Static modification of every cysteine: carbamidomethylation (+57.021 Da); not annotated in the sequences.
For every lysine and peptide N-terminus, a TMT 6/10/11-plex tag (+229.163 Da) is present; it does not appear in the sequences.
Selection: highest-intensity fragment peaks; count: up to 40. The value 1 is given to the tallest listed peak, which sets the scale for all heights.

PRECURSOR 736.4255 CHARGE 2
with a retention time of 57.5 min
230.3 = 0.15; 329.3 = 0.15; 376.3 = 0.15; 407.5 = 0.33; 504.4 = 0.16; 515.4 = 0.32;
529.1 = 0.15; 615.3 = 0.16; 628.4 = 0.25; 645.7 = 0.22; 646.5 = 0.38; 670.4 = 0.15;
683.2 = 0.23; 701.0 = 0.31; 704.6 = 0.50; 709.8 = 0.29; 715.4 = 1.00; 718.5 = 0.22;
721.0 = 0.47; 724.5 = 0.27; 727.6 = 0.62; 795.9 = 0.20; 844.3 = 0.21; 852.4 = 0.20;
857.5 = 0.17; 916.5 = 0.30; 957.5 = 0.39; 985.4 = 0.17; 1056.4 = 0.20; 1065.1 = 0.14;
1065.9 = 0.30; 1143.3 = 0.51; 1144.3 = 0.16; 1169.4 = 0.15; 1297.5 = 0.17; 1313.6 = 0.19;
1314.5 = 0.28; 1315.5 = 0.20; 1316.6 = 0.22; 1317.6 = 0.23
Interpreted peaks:
- y(5), 615.3
- y(7) +TQ, 844.3
- y(8) +L, 957.5
- y(10) +GE, 1143.3
- b(1) +V, 329.3
- b(3) +GE, 515.4
- b(4) +L, 628.4
- b(6) +TQ, 857.5
- b(7) +Q, 985.4
- b(8) +A, 1056.4
- b(9) +L, 1169.4
- b(10) +Q, 1297.5
- p-H2O(2+), 727.6
- y(10) M+1, 1144.3
Likeliest peptide: VGELTQQALQR [0.99]
Modifications: only the fixed ones; Precursor error: +0.5 ppm; Explained intensity: 33%; Bond coverage: 8 of 10; Protein: Partitioning defective 3 homolog B (PARD3B, Q8TEW8); Position in protein: 23-33; Species: Homo sapiens

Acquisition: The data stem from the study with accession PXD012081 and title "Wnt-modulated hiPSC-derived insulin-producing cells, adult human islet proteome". The sample material stems from Homo sapiens. The sample: run type: fraction series; material: hiPSC-derived pancreatic endocrine cells and adult pancreatic islets (mixed in TMT pool); extract: basic pH reversed-phase peptide fraction. Protease for the digest: trypsin. Mass spectrometer: Orbitrap Fusion. Fragmentation method: CID. MS2 resolution: low (0.5 m/z tolerance).